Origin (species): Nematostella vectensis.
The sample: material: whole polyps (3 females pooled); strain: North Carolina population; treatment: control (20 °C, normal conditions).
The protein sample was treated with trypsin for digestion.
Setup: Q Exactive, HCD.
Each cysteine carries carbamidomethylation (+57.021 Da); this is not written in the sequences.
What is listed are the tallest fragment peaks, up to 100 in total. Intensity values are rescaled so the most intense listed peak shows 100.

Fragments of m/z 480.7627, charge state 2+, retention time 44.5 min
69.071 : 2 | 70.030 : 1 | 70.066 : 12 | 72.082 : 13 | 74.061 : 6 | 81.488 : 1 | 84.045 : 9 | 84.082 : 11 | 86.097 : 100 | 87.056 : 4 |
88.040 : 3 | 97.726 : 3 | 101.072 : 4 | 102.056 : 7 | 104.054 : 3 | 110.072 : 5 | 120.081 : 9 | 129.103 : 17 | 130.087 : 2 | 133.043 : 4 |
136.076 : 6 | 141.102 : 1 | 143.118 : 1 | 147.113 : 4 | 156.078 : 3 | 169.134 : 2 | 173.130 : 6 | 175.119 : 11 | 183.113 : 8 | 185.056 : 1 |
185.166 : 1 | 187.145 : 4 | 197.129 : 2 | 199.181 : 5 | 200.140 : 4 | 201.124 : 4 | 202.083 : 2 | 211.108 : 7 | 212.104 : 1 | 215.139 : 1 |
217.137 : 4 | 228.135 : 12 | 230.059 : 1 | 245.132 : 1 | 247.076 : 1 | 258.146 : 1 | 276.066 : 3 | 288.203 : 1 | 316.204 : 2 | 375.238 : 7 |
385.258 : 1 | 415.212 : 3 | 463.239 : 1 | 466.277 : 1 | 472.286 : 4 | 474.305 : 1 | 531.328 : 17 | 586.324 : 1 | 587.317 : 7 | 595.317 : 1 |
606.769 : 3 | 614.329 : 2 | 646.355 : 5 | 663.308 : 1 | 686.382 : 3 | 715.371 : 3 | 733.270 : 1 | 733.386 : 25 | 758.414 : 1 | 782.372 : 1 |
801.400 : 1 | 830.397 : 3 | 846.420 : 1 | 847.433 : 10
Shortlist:
- LNSDGVSLR (prob. 0.99)
Explained intensity: 59%; Source protein: Fascin (NEMVEDRAFT_v1g182068, A7RUD3); Precursor neutral mass: 959.511 Da
Ion assignments: y1+ at 175.119; y2+ at 288.203; y3+ at 375.238; y4+ at 474.305; y5+ at 531.328; y6+ at 646.355; y7+ at 733.386; y8+ at 847.433; b2+ at 228.135; y7-H2O+ at 715.371; y8-NH3+ at 830.397; y8-H2O++ at 415.212; b2-NH3+ at 211.108; a2+ at 200.140; int. SL-CO at 173.130; int. SL-H2O at 183.113; int. SL at 201.124; int. NS at 202.083; imm V at 72.082; imm L/I at 86.097; imm N at 87.056; imm D at 88.040